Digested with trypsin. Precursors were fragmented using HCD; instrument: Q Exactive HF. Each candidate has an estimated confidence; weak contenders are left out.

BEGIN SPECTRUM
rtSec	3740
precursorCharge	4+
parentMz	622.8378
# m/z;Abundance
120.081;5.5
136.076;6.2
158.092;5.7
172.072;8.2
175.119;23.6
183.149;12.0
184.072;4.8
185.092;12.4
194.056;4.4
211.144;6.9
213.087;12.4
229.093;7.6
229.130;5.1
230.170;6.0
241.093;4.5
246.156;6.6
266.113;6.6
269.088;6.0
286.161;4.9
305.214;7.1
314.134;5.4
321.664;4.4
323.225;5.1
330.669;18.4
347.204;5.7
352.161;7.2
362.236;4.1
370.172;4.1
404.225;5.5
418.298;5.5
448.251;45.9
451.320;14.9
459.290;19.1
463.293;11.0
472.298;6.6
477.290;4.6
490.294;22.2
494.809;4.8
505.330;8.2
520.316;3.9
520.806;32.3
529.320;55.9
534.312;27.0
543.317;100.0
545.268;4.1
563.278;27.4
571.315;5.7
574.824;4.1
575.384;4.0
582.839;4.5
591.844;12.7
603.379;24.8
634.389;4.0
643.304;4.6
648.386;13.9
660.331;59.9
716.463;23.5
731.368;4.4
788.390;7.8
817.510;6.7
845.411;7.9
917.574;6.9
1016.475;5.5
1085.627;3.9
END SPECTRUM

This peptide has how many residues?
A total of 22 residues.

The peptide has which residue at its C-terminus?
Arginine (R)

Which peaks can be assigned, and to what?
y1 (175.119); y2 (246.156); y3 (347.204); y4 (448.251); y5 (563.278); y6 (660.331); y6 2+ (330.669); y7 (731.368); y8 (788.390); y9 (845.411); y11 (1016.475); b1 (362.236); b2 (490.294); b3 (603.379); b4 (716.463); b5 (817.510); y1-NH3 (158.092); y2-NH3 (229.130); y5-H2O (545.268); y6-NH3 (643.304); y6-H2O 2+ (321.664); b8-CH4SO (1085.627); a3 (575.384); int. GNG (229.093); int. PDT (314.134); cleaved tag (305.214)

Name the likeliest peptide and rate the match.
1. [TMTpro]-GQILTM[Oxidation]ANPIIGNGGAPDTTAR: high